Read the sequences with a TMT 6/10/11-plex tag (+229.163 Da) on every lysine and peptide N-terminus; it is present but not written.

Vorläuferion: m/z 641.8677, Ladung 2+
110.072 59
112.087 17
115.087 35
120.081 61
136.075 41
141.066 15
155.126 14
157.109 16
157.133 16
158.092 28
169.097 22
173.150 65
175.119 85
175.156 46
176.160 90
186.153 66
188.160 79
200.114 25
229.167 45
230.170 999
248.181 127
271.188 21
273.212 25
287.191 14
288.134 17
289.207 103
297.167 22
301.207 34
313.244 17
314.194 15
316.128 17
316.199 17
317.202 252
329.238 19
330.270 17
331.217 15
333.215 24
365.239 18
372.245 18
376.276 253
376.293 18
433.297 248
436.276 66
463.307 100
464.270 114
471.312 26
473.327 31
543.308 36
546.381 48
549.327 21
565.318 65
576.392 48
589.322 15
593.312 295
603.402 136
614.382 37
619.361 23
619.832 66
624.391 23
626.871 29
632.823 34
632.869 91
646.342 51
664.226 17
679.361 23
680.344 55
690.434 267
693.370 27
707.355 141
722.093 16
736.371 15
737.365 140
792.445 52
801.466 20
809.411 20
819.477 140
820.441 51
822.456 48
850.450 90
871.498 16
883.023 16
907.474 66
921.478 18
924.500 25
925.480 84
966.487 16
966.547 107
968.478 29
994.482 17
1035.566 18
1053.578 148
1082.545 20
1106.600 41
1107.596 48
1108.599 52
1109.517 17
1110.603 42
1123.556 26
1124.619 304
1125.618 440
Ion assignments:
mz,ion
376.276,y1
433.297,y2
546.381,y3
603.402,y4
690.434,y5
819.477,y6
966.547,y7
317.202,b1
464.270,b2
593.312,b3
680.344,b4
737.365,b5
850.450,b6
907.474,b7
801.466,y6-H2O
289.207,a1
436.276,a2
565.318,a3
822.456,a6
632.869,prec-H2O++
120.081,immonium F
230.170,whole tag
Leading candidate: SFESGIGK
Estimated confidence: 98%
Chemical formula: C52[13C]8H97N11[15N]2O17
Precursor error: -9.8 ppm
Share of listed intensity explained: 51%
Cleavages seen: 7 of 7
Protein match: Carnitine O-palmitoyltransferase 2, mitochondrial (CPT2, F6XKH9)
Residues: 59-66
Protein's organism: Equus caballus
Order not shown by the fragments: none

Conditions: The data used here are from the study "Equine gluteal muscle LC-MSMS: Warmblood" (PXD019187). Sample organism: Equus caballus. Sample conditions: strain: Warmblood; material: gluteus medius muscle; mixed groups: myofibrillar myopathy and control horses in one TMT10 set; extract: RIPA buffer protein extract, tryptic peptides. Cleaved with trypsin. The mass spectrometer used for acquisition was Q Exactive HF.